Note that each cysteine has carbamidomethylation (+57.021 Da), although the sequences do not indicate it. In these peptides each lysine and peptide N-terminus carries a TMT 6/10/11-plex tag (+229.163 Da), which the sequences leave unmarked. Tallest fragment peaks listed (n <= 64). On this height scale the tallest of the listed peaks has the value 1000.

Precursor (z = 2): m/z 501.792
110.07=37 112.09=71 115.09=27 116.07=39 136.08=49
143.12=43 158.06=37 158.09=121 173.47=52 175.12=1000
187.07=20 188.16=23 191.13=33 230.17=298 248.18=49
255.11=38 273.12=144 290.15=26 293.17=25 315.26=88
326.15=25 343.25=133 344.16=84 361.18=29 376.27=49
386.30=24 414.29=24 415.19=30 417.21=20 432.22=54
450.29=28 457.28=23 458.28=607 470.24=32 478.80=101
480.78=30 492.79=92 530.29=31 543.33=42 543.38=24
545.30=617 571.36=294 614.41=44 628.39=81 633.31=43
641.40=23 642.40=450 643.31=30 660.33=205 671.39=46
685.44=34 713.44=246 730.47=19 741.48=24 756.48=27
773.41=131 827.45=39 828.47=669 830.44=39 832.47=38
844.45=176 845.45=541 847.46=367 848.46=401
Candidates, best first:
  LDLAADR [possible]
  IDIAADR [unlikely]
Observed mass: 1001.569 Da
Identified fragments, taking the likeliest candidate:
112.09 immonium R-NH3
158.09 y1-NH3
175.12 y1
187.07 int. AD
230.17 cleaved tag
273.12 y2-NH3
290.15 y2
315.26 a1
343.25 b1
344.16 y3-NH3
361.18 y3
415.19 y4-NH3
432.22 y4
458.28 b2
492.79 p-H2O++
545.30 y5
571.36 b3
614.41 a4
642.40 b4
660.33 y6
685.44 a5
713.44 b5
828.47 b6

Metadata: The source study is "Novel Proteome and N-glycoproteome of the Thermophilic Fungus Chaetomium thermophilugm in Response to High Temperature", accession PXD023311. Sample: Thermochaetoides thermophila. Recorded for this sample: strain: CGMCC 3.17990; material: mycelium; medium: CCM medium; time: 3 days growth; temperature: 30, 50 and 55 °C mixed in one TMT set; fraction: 12. Protein digestion was performed with trypsin. Instrument: Q Exactive Plus; fragmentation: HCD.